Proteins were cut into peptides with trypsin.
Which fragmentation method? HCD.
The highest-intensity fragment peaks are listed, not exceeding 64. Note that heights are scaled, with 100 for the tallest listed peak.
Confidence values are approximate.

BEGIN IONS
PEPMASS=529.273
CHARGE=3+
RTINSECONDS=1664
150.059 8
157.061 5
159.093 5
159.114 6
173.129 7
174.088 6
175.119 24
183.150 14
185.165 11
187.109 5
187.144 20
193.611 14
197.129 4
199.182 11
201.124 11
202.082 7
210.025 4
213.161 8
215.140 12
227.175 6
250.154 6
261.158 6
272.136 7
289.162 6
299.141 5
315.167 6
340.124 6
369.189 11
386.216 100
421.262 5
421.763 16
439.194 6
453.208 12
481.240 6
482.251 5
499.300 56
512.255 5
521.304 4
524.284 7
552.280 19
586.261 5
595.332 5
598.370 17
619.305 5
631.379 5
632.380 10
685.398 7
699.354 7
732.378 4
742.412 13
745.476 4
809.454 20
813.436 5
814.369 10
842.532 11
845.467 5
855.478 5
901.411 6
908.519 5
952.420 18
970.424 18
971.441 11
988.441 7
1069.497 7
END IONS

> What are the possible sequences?
IDSHVFDSSVLPNR, 0.99

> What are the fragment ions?
- y3+, 386.22
- y4+, 499.30
- y1+, 175.12
- b5+, 552.28
- b9-H2O+, 970.42
- y5+, 598.37
- y3++, 193.61
- b4+, 453.21
- y3-NH3+, 369.19
- internal VL-CO, 185.17
- a2+, 201.12
- b7+, 814.37
- internal VL, 213.16
- b6+, 699.35
- b9+, 988.44
- y6+, 685.40
- a5+, 524.28
- b10-H2O+, 1069.50
- y2-NH3+, 272.14
- b8+, 901.41
- internal SV-CO, 159.11
- internal DSH, 340.12
- y2+, 289.16
- internal DSHV, 439.19
- y4++, 250.15
- internal SV, 187.11

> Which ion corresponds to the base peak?
That's y3+ at m/z 386.216, in other words the last 3 residues (PNR), charge 1+.

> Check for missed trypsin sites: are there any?
No missed sites.

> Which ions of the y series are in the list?
y1, y2, y3, y4, y5 and y6.

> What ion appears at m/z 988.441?
The ion at m/z 988.441 is b9+, corresponding to the first 9 residues (IDSHVFDSS), charge 1+.